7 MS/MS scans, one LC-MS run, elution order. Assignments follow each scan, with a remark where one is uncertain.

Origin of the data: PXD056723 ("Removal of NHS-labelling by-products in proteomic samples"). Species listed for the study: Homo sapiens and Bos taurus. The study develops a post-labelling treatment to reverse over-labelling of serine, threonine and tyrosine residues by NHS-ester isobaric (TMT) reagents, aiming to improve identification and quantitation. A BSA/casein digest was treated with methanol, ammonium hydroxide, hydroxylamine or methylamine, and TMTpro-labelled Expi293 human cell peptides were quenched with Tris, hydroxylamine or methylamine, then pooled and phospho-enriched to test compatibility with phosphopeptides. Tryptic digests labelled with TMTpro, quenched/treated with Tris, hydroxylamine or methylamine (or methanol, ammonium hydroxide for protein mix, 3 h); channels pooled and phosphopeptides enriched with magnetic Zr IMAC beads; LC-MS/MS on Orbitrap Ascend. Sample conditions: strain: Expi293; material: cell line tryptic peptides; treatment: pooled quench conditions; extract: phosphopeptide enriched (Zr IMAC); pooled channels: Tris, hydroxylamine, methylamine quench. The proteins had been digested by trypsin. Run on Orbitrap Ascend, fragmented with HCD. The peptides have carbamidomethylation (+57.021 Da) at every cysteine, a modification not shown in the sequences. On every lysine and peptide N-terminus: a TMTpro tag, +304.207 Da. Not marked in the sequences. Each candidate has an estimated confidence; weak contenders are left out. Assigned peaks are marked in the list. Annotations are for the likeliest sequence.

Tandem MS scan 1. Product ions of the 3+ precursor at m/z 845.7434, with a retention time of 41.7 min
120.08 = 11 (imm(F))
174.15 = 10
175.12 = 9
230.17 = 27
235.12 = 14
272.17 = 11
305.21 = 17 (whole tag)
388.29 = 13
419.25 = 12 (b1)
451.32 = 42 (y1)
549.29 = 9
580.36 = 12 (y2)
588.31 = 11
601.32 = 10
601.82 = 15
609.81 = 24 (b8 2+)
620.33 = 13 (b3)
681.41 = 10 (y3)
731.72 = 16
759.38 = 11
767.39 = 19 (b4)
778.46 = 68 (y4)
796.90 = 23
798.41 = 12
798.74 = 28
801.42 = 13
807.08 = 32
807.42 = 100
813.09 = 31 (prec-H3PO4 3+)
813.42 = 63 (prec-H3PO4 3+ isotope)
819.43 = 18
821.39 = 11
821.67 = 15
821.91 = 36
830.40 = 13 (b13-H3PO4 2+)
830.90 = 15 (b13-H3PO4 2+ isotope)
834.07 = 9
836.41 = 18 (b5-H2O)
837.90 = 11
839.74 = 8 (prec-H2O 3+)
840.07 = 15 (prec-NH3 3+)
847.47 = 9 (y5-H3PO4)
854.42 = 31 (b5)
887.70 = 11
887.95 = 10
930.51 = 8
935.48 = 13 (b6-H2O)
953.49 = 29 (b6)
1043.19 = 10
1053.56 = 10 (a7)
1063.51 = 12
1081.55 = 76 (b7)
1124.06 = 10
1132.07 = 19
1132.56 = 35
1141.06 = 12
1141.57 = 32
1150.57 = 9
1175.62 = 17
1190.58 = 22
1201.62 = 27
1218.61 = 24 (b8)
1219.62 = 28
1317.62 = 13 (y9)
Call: NSNFSVQHPSSTS[+79.9663]PTEK
Probability correct: 0.75
Lower-ranked matches: NSNFSVQHPS[+79.9663]STSPTEK 0.15; NSNFSVQHPSS[+79.9663]TSPTEK 0.05
Too few site-determining ions to place the modification firmly.

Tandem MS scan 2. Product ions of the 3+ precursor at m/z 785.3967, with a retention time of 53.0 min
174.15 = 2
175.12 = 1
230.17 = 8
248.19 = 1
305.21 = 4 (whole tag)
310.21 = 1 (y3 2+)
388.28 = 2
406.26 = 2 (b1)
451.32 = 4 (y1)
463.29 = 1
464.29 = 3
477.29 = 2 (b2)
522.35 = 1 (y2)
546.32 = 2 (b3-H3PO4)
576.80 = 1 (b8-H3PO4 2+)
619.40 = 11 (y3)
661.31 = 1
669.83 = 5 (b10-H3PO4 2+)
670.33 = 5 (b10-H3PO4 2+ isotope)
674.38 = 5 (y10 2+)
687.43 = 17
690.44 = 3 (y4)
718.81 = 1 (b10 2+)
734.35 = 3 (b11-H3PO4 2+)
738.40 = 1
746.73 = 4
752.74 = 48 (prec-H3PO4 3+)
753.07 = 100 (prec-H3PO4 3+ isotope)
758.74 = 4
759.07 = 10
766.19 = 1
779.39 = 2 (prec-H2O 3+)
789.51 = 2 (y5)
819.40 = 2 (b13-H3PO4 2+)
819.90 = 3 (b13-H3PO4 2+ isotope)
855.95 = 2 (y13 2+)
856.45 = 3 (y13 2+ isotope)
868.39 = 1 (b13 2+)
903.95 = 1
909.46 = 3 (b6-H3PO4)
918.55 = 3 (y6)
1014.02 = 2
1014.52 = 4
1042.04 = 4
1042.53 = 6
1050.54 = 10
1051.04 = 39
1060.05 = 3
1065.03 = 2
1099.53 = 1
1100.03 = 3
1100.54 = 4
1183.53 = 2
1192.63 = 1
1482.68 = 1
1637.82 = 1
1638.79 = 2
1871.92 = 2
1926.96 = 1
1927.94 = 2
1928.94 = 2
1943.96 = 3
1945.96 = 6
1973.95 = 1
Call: TAS[+79.9663]FSESRADEVAPAK
Probability correct: 0.95
Lower-ranked matches: none
Mods: phosphorylation on S3
Precursor mass error: -5.5 ppm
Bonds covered: 10 of 15

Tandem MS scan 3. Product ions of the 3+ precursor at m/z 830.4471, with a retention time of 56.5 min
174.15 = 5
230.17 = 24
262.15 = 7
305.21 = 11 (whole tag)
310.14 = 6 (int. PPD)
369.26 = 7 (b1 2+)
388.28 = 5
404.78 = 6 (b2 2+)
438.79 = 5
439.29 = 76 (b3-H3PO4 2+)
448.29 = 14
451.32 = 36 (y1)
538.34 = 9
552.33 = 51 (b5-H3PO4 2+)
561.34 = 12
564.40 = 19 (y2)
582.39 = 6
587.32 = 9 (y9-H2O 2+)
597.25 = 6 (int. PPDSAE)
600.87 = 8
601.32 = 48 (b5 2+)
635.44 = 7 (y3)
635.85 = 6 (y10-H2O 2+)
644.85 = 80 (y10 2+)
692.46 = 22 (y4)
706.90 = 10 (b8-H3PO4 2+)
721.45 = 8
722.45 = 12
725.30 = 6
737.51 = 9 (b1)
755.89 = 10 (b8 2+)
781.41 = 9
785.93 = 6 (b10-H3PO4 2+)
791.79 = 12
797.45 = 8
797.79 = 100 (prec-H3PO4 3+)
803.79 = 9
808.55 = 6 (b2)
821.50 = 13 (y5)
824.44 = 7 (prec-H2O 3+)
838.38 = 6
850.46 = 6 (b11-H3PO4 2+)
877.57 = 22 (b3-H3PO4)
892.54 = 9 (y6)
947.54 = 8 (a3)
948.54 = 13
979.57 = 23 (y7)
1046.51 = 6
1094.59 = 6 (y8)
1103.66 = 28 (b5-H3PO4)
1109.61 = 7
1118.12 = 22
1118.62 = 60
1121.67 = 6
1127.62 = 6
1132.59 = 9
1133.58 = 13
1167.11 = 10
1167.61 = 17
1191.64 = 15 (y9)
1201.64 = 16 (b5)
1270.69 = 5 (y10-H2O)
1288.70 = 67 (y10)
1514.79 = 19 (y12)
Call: KAS[+79.9663]PEPPDSAEGALK
Probability correct: 0.99
Lower-ranked matches: none
Mods: phosphorylation on S3
Precursor mass error: -8.1 ppm
Bonds covered: 13 of 14
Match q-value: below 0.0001

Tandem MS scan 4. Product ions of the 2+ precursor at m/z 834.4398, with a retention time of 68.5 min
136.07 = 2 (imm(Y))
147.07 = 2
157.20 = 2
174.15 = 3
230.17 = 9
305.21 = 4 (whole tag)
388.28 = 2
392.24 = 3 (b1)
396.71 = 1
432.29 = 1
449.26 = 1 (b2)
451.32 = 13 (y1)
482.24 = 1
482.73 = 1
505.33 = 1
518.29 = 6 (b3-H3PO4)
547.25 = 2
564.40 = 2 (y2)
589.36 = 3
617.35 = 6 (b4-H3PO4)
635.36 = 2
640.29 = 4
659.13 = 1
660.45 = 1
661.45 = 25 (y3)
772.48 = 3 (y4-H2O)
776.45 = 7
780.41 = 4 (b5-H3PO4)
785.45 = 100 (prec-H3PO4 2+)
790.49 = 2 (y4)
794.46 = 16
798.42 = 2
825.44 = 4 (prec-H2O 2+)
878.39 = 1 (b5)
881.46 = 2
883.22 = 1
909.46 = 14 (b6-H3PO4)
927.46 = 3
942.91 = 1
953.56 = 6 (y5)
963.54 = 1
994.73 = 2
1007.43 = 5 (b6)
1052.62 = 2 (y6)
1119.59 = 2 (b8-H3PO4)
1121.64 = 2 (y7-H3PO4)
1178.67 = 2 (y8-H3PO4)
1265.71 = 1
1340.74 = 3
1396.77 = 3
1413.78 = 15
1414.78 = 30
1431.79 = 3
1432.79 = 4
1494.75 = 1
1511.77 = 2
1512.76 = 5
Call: SGS[+79.9663]VYEPLK
Probability correct: 0.99
Lower-ranked matches: none
Mods: phosphorylation on S3
Precursor mass error: -10.7 ppm
Bonds covered: 8 of 8
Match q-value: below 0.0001

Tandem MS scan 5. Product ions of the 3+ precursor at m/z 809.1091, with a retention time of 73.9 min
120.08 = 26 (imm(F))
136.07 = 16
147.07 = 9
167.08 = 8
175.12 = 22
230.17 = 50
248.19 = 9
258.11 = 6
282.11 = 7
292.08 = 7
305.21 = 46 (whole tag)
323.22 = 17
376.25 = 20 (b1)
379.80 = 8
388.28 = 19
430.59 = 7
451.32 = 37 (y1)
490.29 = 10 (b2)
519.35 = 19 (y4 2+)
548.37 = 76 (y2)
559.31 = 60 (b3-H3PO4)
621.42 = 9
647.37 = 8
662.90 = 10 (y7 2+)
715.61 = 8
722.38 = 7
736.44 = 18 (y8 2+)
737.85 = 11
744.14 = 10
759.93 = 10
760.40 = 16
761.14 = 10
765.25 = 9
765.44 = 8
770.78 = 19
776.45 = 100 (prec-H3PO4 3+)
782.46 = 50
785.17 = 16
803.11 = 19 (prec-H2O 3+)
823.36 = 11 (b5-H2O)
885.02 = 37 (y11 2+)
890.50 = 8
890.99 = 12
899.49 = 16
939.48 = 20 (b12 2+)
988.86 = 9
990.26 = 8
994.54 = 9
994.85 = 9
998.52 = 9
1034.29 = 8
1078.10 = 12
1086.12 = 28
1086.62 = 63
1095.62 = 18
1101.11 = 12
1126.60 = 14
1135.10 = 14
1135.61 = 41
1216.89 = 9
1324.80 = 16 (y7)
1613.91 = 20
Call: ANS[+79.9663]PSLFGTEGKPK
Probability correct: 0.99
Lower-ranked matches: none
Mods: phosphorylation on S3
Precursor mass error: -7.5 ppm
Bonds covered: 8 of 13
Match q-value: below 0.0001

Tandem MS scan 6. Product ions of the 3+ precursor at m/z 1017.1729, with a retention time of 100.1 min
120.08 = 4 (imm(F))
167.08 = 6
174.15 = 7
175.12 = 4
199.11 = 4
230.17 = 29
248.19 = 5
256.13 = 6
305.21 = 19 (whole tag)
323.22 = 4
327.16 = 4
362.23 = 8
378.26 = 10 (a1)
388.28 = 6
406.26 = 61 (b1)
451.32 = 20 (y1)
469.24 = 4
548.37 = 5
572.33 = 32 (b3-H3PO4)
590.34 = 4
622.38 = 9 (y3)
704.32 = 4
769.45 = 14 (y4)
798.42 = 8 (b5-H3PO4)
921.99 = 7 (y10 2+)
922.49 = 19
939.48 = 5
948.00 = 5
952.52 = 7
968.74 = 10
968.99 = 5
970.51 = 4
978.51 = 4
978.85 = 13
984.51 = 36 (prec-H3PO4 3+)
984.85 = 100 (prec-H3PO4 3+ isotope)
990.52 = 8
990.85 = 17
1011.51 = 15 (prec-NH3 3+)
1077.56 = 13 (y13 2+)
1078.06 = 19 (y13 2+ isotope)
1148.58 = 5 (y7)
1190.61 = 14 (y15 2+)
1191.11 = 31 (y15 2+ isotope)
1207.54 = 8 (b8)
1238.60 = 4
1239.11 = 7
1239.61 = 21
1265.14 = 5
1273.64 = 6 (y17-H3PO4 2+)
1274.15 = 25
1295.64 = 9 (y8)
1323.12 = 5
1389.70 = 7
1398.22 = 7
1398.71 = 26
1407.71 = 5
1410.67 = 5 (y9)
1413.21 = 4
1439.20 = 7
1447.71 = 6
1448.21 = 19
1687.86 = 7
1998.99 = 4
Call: TPS[+79.9663]PEPVDKDFYSEFGNK
Probability correct: 0.99
Lower-ranked matches: none
Mods: phosphorylation on S3
Precursor mass error: -11.0 ppm
Bonds covered: 10 of 17
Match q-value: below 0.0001

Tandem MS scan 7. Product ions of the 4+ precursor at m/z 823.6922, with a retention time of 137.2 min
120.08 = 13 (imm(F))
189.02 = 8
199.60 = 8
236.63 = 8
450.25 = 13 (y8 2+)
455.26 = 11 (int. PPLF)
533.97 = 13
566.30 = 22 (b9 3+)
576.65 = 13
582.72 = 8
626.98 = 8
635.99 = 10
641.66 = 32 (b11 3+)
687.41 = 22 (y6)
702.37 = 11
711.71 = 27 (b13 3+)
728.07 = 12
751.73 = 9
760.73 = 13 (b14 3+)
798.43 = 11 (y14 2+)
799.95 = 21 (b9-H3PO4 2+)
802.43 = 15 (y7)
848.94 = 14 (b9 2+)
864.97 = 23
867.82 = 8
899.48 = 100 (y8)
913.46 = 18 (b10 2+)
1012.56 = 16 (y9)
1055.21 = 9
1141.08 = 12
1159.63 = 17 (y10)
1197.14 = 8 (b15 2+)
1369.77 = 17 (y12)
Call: RSSKSFS[+79.9663]LDEPPLFIPDNIATIR
Probability correct: 0.25
Lower-ranked matches: RSSKS[+79.9663]FSLDEPPLFIPDNIATIR 0.20; RSS[+79.9663]KSFSLDEPPLFIPDNIATIR 0.20; RS[+79.9663]SKSFSLDEPPLFIPDNIATIR 0.20
Too few site-determining ions to place the modification firmly.